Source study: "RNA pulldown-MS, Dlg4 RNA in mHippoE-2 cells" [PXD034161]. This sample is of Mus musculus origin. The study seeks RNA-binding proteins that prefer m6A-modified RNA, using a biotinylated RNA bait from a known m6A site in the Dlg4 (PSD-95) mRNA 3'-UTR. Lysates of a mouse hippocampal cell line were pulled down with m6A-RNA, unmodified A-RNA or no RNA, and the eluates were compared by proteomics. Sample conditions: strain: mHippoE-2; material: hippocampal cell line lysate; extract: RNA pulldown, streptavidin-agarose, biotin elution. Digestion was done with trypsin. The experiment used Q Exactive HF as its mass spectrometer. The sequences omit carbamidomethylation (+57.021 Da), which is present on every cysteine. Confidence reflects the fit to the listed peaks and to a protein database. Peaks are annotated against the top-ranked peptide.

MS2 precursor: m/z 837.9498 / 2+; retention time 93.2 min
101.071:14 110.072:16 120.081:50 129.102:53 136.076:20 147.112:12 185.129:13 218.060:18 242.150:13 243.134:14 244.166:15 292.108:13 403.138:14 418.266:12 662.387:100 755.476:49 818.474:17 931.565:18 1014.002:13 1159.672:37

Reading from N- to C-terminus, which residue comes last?
Lysine (K).

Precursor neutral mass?
Neutral mass = 2 × (m/z − 1.00728) = 1673.885 Da.

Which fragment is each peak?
{"y1": 147.112, "y4": 418.266, "y6": 662.387, "y8": 818.474, "y9": 931.565, "y11": 1159.672, "b2": 218.060, "b4": 403.138, "y1-H2O": 129.102, "int. QL": 242.150, "Q immonium": 101.071, "F immonium": 120.081}

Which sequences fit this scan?
GCGQLDLLGVPFASLK (0.99)

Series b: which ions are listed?
b2 and b4.

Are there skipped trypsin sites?
The peptide contains none.